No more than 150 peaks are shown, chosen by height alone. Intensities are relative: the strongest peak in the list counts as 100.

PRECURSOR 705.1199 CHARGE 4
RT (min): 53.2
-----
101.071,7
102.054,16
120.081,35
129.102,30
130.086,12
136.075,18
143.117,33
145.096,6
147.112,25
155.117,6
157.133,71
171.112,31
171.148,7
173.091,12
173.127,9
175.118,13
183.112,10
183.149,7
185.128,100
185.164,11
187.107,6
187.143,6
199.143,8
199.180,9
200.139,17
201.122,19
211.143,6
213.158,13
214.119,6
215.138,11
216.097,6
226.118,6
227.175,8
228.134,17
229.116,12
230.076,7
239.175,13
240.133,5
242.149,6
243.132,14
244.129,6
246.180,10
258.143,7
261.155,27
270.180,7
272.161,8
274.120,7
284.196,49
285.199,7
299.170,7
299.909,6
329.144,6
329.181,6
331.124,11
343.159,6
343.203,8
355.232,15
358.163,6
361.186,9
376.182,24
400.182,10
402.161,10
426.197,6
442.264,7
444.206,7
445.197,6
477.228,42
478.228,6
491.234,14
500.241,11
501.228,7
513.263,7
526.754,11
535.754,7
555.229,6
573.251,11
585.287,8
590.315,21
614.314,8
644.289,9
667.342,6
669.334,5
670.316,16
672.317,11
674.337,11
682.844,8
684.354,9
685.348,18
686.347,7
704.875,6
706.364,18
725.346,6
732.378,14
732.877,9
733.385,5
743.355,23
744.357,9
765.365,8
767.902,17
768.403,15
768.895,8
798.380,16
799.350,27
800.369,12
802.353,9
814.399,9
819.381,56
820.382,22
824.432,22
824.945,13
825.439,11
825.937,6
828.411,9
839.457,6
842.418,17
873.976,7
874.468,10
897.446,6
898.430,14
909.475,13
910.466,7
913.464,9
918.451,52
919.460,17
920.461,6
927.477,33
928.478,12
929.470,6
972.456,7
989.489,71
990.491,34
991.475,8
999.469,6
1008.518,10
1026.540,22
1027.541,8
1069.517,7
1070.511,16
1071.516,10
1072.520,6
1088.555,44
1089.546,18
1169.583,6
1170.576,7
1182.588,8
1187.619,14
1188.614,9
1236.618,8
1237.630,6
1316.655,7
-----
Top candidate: SVRPN[Deamidated]DEVTAVLAVQTELKEC[Carbamidomethyl]MVVK with an M+1 precursor
P(correct): 90%
Mods: deamidation on N5 and carbamidomethylation on C21; Molecular formula: C120H206N32O41S2; Theoretical neutral mass: 2815.4460 Da; Bonds covered: 17 of 24; Precursor neutral mass: 2816.450 Da (M+1 peak)
Labelled peaks:
immonium Q	101.071
immonium E	102.054
y1-H2O	129.102
y1-NH3	130.086
y1	147.112
y3 2+	173.127
b2	187.107
y2	246.180
b3	343.203
b7 2+	400.182
b9-H2O 2+	491.234
b9 2+	500.241
b10-H2O 2+	526.754
b10 2+	535.754
b11 2+	585.287
b6	670.316
y11-NH3 2+	674.337
y11 2+	682.844
y12 2+	732.378
y12 2+ 13C	732.877
y12 2+ 13C2	733.385
y6	765.365
y13 2+	767.902
y13 2+ 13C	768.403
b7	799.350
y14 2+	824.432
y15 2+	873.976
b17-NH3 2+	897.446
b8	898.430
y16 2+	909.475
y24 3+	910.466
b9	999.469
b19 2+	1026.540
b10	1070.511
b10 13C	1071.516
b10 13C2	1072.520
b11	1169.583
b11 13C	1170.576
y10	1236.618
y10 13C	1237.630

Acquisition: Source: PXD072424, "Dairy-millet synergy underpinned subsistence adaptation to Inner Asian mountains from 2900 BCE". The sample was taken from Homo sapiens. Protein cleavage by trypsin. Recorded on Q Exactive HF.